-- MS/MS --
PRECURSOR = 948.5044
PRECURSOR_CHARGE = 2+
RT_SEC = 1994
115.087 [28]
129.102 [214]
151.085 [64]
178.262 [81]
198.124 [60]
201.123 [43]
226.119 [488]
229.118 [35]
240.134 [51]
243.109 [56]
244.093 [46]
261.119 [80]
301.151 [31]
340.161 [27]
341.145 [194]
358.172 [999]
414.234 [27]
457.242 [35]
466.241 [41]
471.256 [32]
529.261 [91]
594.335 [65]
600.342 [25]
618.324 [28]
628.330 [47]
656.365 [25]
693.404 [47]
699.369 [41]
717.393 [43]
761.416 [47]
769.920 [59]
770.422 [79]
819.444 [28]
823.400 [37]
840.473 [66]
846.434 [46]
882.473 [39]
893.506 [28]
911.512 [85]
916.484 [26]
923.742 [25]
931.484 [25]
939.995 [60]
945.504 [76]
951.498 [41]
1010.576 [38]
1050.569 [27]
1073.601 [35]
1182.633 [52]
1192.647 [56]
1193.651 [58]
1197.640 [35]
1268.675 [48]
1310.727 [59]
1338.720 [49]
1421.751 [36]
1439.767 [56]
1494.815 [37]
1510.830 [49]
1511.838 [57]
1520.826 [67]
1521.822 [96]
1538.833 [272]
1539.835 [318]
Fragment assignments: 198.124 is int PQ-CO; 201.123 is a2; 226.119 is int PQ; 229.118 is b2; 243.109 is y2-H2O; 244.093 is y2-NH3; 261.119 is y2; 301.151 is int KGD; 340.161 is y3-H2O; 341.145 is y3-NH3; 358.172 is y3; 414.234 is b4; 457.242 is y4; 466.241 is int HQTV; 529.261 is b5; 628.330 is b6; 699.369 is b7; 761.416 is b14-NH3++; 769.920 is b14++; 770.422 is b14++ iso1; 823.400 is y7; 846.434 is b8; 882.473 is b16++; 939.995 is parent-NH3++; 945.504 is b9; 951.498 is y8; 1050.569 is y9; 1073.601 is b10; 1192.647 is b11-H2O; 1193.651 is b11-H2O iso1; 1197.640 is y10; 1268.675 is y11; 1310.727 is a12; 1338.720 is b12; 1421.751 is b13-H2O; 1439.767 is b13; 1510.830 is a14; 1511.838 is a14 iso1; 1520.826 is b14-H2O; 1521.822 is b14-NH3; 1538.833 is b14; 1539.835 is b14 iso1
Proposed sequence: VEKGDVAFVKHQTVPQN [firm, 99%]
Mods: none | Molecular formula: C84H134N24O26 | Monoisotopic mass: 1894.9901 Da | Explained intensity: 79% | Bonds covered: 13 of 16 | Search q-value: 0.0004 | From protein: Serotransferrin (TF, P02787) | Order taken from the database: V1-E2, K3-G4, H11-Q12

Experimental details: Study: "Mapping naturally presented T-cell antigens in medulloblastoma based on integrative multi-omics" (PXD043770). The specimen is from Homo sapiens. Conditions of this sample: material: brain tumor tissue; clinical group: medulloblastoma; extract: HLA class II immunoprecipitation (Tü39 and L243). A protease was not used on the sample before the peptides were measured. Measured on Orbitrap Fusion Lumos (HCD).